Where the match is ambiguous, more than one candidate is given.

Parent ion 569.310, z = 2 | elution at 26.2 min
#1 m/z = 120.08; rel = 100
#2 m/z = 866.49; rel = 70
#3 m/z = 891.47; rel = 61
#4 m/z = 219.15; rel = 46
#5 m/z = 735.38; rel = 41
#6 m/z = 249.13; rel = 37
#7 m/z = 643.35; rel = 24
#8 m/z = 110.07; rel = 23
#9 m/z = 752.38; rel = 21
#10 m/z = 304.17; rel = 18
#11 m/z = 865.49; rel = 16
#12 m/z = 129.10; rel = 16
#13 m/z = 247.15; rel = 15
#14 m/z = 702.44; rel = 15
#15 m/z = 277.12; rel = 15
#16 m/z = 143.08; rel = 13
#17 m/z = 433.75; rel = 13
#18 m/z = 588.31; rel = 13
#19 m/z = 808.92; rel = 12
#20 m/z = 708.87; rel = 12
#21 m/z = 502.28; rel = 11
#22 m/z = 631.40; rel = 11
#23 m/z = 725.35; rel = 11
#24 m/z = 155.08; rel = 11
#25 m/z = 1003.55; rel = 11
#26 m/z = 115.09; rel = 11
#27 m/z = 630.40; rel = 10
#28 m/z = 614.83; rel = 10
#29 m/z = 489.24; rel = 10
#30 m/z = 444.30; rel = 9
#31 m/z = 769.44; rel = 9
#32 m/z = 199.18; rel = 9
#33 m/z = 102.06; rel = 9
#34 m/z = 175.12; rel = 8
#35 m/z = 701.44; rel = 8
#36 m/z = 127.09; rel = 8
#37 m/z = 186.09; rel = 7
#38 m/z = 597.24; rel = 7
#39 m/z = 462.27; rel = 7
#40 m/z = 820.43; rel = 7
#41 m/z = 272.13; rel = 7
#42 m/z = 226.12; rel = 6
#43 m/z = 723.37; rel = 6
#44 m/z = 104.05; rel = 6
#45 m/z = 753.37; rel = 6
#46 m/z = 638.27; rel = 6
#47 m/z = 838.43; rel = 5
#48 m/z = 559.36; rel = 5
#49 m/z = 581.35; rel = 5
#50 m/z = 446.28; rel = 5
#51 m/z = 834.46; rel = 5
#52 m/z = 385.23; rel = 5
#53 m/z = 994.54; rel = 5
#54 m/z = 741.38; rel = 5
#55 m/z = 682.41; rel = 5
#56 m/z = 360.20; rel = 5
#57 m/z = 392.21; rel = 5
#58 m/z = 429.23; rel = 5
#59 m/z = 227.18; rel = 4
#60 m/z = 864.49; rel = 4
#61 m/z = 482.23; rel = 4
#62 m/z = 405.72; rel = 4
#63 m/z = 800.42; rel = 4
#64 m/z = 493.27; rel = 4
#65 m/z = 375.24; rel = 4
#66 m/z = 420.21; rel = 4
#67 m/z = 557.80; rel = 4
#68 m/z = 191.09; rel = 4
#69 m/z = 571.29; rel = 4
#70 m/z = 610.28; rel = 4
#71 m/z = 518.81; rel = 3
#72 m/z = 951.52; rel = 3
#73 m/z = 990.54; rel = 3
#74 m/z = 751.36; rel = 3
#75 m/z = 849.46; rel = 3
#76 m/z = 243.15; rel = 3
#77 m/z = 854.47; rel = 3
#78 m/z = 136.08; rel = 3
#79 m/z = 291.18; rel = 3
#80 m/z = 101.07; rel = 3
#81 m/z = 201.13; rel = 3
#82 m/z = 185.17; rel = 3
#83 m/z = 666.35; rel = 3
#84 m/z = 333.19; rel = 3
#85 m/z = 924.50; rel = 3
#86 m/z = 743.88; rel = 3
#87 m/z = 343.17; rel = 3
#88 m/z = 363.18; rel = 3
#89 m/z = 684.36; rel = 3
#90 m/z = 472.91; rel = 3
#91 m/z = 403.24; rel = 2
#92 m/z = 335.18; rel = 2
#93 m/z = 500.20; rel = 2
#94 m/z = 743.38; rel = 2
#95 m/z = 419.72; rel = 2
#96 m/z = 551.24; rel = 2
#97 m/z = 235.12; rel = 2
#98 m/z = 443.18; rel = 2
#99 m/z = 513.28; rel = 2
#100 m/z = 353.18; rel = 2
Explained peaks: 175.12 y1 | 360.20 y3 | 489.24 y4 | 588.31 y5 | 735.38 y6 | 834.46 y7 | 891.47 y8 | 990.54 y9 | 247.15 b2 | 304.17 b3 | 403.24 b4 | 571.29 y5-NH3 | 385.23 b4-H2O | 219.15 a2 | 375.24 a4 | 101.07 immonium Q | 102.06 immonium E | 120.08 immonium F
Hits: {"FVGVFVEQGR": 0.99}
Chemical formula: C53H80N14O14
Calculated monoisotopic mass: 1136.5978 Da
Backbone bonds with an ion: 8 of 9
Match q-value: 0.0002
From protein: Glycosyl transferase (C3Y92_03585, A0A4V0YQI0)
Order not fixed by the main ion series: Q8-G9
Probable second peptide in the scan: AAEYAALLASR (2+), giving 143.08 b2 | 272.13 b3 | 333.19 y3 | 446.28 y4 | 559.36 y5 | 630.40 y6 | 701.44 y7

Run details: Recorded for this sample: material: cells; genotype: wild type; treatment: electron donor: ethanol; dose: 20 mM; medium: sulfate basal medium with cobalt and vitamin B12; time: mid-exponential phase. Protease: trypsin. Fragment spectra were generated by HCD and measured on Orbitrap Exploris 480.